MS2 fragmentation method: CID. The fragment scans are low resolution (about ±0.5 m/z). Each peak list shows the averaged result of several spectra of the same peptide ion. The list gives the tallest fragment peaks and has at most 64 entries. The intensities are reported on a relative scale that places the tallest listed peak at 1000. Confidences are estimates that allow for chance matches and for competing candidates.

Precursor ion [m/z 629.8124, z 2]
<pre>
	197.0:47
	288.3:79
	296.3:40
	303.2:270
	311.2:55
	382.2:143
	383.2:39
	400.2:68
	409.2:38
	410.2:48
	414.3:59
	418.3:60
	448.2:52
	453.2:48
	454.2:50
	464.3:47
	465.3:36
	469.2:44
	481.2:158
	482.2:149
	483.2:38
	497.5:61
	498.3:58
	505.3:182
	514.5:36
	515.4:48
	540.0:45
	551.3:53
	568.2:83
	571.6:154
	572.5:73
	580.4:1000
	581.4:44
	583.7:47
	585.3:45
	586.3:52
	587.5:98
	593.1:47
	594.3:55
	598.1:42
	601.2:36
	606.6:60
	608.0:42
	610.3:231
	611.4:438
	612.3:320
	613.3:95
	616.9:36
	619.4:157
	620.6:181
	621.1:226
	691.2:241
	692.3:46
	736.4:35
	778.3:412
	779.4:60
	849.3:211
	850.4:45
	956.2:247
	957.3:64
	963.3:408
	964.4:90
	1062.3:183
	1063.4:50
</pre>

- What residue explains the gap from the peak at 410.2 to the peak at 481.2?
  The residue mass of alanine (A) is 71.0, which matches the gap of 71.0.

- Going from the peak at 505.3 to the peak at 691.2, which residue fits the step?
  The distance between the peaks is 185.9, which fits the residue mass of tryptophan (W), 186.1.

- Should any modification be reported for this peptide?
  Modifications to report: none.

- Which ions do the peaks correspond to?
  197.0,b2
303.2,y3
382.2,a4
400.2,y4-H2O
410.2,b4
453.2,a5
464.3,b5-NH3
481.2,b5
505.3,y5
568.2,b6
580.4,y11 2+
620.6,precursor-H2O 2+
691.2,y6
692.3,y6 M+1
778.3,y7
779.4,y7 M+1
849.3,y8
850.4,y8 M+1
963.3,y9
964.4,y9 M+1
1062.3,y10
1063.4,y10 M+1

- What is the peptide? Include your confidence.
  VPVNASWSDAGR
Reliability: 0.99